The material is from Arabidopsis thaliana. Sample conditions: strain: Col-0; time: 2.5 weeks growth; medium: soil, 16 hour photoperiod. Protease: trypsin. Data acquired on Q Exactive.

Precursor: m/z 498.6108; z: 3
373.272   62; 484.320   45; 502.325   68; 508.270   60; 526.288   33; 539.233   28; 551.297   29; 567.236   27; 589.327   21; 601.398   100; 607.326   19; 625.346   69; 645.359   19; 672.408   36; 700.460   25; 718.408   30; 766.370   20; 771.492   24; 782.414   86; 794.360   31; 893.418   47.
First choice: VQVSEGVAVVELLK with an aluminium ion in place of three protons (+23.958 Da) (unlocalised)
Certainty: 40%
Competing matches: n/a
Measured neutral mass: 1492.811 Da
Labelled peaks: y4 502.325, y5 601.398, y6 700.460, y7 771.492, b5 567.236, b8 794.360, b9 893.418, y4-H2O 484.320, y12-NH3++ 625.346, a8 766.370